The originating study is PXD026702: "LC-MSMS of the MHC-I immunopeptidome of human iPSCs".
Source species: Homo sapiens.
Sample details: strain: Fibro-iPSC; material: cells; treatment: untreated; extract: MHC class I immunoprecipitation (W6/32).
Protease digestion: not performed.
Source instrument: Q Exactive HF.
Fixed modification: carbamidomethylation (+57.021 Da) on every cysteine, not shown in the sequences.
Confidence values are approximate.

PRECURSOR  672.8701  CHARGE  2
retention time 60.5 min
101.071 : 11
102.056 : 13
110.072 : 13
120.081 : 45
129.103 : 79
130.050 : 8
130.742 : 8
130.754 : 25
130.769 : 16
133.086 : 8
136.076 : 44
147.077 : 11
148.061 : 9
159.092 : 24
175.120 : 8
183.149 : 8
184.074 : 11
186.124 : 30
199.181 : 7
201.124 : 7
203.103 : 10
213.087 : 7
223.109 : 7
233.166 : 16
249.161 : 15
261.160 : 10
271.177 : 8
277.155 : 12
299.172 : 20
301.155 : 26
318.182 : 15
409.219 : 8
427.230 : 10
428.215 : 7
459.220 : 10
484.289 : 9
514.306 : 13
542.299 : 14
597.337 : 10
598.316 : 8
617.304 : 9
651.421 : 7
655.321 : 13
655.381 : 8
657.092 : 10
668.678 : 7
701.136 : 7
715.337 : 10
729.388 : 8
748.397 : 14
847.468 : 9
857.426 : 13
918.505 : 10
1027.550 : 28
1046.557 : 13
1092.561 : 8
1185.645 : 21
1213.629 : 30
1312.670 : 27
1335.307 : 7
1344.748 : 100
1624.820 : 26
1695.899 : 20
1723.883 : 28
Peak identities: 1213.629 b(12), 1027.550 b(11), 159.092 immonium W, 1185.645 a(12), 299.172 b(3), 318.182 y(2), 748.397 y(7), 1046.557 y(10), 101.071 immonium Q, 918.505 y(9), 597.337 b(6), 427.230 b(4), 847.468 y(8), 598.316 b(12)-H2O++, 409.219 b(4)-H2O, 271.177 a(3)
Top hit: [+42.0106]-AGKQAVSASGKWL 99%
Cleavages seen: 6 of 12 | Protein: Cytochrome b-c1 complex subunit 7 (UQCRB, P14927) | Taxon: Homo sapiens | Observed mass: 1343.726 Da | Residues whose order the peaks leave open: A1-K3, S7-K11